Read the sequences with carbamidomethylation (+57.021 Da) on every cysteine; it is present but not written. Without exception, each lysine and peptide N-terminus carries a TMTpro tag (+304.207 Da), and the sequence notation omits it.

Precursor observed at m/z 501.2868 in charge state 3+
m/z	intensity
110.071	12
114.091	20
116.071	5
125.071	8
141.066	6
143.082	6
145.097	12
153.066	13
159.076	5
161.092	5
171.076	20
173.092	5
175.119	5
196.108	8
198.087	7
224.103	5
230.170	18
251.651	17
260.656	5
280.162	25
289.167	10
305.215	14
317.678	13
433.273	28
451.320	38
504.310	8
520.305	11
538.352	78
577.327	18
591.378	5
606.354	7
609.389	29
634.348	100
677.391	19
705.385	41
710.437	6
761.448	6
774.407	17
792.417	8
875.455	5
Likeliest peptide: QSGGASTASK
Confidence in the match: very high
Modifications: only the fixed ones; Formula: C50[13C]14H110N14[15N]4O22; Theoretical neutral mass: 1500.8393 Da; Precursor mass error: -0.5 ppm; Cleavages seen: 9 of 9; Protein match: ATP-dependent RNA helicase DDX3Y (DDX3Y, O15523); Location: 26-35; Order not shown by the fragments: none
Fragment assignments:
* 141.07 = int AS-H2O
* 145.10 = int TA-CO
* 159.08 = int AS
* 173.09 = int TA
* 305.22 = intact tag
* 433.27 = b1
* 451.32 = y1
* 520.31 = b2
* 538.35 = y2
* 577.33 = b3
* 591.38 = y3-H2O
* 606.35 = a4
* 609.39 = y3
* 634.35 = b4
* 677.39 = a5
* 705.39 = b5
* 710.44 = y4
* 774.41 = b6-H2O
* 792.42 = b6
* 875.46 = b7-H2O

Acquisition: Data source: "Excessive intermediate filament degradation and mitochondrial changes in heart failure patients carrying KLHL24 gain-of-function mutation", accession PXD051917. Sample from Homo sapiens. Enzyme: trypsin. The fragmentation method was HCD, and the measurements were made on Orbitrap Exploris 480.